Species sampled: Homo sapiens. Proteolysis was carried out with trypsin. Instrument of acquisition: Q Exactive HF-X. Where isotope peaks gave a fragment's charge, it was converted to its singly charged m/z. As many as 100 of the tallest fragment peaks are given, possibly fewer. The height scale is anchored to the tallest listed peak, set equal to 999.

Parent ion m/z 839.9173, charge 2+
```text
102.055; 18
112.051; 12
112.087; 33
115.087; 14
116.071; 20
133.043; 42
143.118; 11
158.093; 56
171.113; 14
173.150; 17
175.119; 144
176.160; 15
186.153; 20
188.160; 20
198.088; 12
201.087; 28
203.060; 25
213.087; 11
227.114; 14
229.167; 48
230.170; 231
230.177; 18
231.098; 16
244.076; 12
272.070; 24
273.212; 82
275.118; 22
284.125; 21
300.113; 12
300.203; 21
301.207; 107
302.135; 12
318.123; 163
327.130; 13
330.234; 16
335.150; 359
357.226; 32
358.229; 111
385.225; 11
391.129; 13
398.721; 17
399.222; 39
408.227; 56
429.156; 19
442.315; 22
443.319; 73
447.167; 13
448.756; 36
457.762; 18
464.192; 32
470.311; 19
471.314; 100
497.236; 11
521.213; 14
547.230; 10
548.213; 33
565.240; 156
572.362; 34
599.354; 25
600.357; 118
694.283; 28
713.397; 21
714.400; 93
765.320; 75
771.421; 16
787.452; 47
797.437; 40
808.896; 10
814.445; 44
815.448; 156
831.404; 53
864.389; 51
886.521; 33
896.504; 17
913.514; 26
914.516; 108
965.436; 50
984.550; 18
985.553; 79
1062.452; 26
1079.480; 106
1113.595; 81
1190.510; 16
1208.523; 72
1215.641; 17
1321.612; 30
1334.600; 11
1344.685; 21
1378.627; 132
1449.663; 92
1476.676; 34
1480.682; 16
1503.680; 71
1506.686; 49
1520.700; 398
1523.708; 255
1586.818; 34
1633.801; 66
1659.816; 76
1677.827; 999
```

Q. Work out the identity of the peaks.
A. y2 = 335.150 | cleaved tag = 230.170 | y2-NH3 = 318.123 | b6 = 815.448 | y4 = 565.240 | y1 = 175.119 | y12 = 1378.627 | b4 = 600.357 | b2 = 358.229 | b7 = 914.516 | b1 = 301.207 | y9 = 1079.480 | b3 = 471.314 | b5 = 714.400 | a1 = 273.212 | b8 = 985.553 | y6 = 765.320 | a3 = 443.319 | y10 = 1208.523 | y1-NH3 = 158.093 | precursor-NH3 2+ = 831.404 | y7 = 864.389 | y8 = 965.436 | a6 = 787.452 | immonium C(cam) = 133.043 | b6-H2O = 797.437 | a4 = 572.362 | y4-NH3 = 548.213 | immonium R-NH3 = 112.087 | a7 = 886.521 | y3 = 464.192 | y11 = 1321.612 | internal AE = 201.087 | y5 = 694.283 | y9-NH3 = 1062.452 | internal AET-H2O = 284.125 | b11 = 1344.685 | immonium E = 102.055 | b10 = 1215.641 | b7-H2O = 896.504 | a2 = 330.234 | y10-H2O = 1190.510 | internal ET = 231.098 | internal GL = 171.113 | y3-NH3 = 447.167 | internal TEC[Carbamidomethyl] = 391.129 | internal AET = 302.135 | internal ET-H2O = 213.087 | internal GL-CO = 143.118 | y4-H2O = 547.230

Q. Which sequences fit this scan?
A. [TMT6plex]-AGLENTVAETEC[Carbamidomethyl]R, 99%

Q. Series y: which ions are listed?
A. y1, y2, y3, y4, y5, y6, y7, y8, y9, y10, y11 and y12.

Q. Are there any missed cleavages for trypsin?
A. Count: 0.

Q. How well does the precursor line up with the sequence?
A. The computed m/z is 839.9170; the error is therefore +0.3 ppm.

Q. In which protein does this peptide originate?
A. Keratin, type I cytoskeletal 13 (KRT13, P13646), residues 343 to 355.